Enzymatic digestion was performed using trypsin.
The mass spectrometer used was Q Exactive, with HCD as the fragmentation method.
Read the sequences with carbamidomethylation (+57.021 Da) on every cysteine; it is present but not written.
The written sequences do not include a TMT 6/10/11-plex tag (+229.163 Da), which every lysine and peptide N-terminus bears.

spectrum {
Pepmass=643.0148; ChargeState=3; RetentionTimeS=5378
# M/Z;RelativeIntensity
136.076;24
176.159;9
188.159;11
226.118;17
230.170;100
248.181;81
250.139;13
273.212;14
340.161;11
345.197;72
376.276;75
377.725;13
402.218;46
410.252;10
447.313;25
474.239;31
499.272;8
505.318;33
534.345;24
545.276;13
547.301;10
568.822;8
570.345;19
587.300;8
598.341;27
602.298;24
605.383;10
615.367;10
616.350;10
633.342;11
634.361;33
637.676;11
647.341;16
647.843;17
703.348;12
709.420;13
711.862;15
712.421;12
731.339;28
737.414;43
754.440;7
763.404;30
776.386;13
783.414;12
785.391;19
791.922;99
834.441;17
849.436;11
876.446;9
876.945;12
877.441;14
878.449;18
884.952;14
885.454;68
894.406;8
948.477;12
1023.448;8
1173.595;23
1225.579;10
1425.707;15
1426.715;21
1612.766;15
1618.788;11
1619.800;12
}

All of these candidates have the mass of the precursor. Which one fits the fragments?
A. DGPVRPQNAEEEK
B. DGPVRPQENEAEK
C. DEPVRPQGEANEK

A
Count the b and y ions that match: 19 for A, 15 for B and 8 for C.

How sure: 0.99
Fragment annotation:
  230.170 cleaved tag
  791.922 y12++
  376.276 y1
  345.197 b1
  402.218 b2
  737.414 b5-NH3
  505.318 y2
  634.361 y3
  763.404 y4
  598.341 b4
  1173.595 y8
  570.345 a4
  834.441 y5
  226.118 internal PQ
  647.843 b10++ iso1
  647.341 b10++
  711.862 b11++
  377.725 b5++
  776.386 b12++
  948.477 y6
  703.348 b11-NH3++
  783.414 y12-NH3++
  340.161 internal PQN
  616.350 y3-H2O
  410.252 internal GPVR
  547.301 b8++
  587.300 y8++
  499.272 b3
  754.440 b5